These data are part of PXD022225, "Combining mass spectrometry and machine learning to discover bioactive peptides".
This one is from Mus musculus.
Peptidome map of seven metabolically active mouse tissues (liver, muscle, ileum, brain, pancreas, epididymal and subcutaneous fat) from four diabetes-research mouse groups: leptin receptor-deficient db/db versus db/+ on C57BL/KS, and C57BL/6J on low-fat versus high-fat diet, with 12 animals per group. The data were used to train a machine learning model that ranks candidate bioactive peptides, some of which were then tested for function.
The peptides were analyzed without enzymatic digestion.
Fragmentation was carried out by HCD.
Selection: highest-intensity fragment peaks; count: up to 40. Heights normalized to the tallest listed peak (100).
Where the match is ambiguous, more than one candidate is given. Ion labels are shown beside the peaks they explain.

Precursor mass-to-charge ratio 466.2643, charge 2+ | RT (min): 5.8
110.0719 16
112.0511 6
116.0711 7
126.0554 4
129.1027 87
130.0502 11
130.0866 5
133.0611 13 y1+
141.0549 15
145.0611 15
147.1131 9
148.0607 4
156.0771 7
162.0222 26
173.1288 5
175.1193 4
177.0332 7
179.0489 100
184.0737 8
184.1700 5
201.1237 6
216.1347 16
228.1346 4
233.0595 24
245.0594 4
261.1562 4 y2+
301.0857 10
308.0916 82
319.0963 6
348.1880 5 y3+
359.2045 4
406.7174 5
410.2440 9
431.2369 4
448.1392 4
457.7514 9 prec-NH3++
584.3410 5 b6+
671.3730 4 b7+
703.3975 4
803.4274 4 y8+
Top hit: KADGIVSKN
Certainty: highly likely
Modified residues: none
Chemical formula: C39H70N12O14
Calculated monoisotopic mass: 930.5134 Da
Precursor error: +0.6 ppm
Cleavages seen: 4 of 8
Source protein: Small ribosomal subunit protein eS21 (Rps21, Q9CQR2)
Species: Mus musculus
Neutral mass: 930.514 Da
Residues whose order the peaks leave open: A2-V6